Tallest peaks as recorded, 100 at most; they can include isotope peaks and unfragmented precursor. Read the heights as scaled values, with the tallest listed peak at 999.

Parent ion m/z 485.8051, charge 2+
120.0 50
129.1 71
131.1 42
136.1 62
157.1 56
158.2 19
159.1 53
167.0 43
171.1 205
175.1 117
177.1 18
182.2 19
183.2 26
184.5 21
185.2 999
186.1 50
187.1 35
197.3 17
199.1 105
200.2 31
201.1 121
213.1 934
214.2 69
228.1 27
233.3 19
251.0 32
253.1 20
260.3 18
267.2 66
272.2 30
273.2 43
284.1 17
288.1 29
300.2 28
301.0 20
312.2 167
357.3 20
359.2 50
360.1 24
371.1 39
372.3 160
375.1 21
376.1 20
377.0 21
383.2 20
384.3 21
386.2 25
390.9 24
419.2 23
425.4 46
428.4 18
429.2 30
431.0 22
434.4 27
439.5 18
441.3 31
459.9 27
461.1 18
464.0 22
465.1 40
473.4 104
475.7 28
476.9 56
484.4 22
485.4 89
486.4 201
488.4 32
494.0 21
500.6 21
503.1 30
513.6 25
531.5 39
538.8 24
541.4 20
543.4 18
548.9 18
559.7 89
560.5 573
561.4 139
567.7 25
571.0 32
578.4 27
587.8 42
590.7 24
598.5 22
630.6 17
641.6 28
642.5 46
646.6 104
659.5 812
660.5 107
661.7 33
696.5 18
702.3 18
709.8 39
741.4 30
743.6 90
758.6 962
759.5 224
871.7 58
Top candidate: VLVVSNALR
Chance of being right: 0.99
Molecular formula: C43H79N13O12 | Mass error: -1.5 ppm | Matched intensity: 59% | Bonds covered: 6 of 8 | Precursor neutral mass: 969.596 Da
Fragment assignments:
175.1,y1
185.2,a2
213.1,b2
312.2,b3
473.4,y4
560.5,y5
561.4,y5 iso1
659.5,y6
660.5,y6 iso1
758.6,y7
759.5,y7 iso1
871.7,y8

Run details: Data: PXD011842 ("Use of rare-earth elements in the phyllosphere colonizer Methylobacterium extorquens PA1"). Sample origin: Methylorubrum extorquens PA1. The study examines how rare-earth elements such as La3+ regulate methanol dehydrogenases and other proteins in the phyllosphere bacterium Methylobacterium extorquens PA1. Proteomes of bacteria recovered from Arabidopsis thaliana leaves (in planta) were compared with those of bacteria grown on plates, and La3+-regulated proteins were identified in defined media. The sample: strain: PA1; material: bacterial cells. The enzyme used for digestion was trypsin. The peptide ions were fragmented by HCD; the mass spectrometer was Orbitrap Fusion. Fragments were measured at unit resolution, so match them within 0.5 m/z.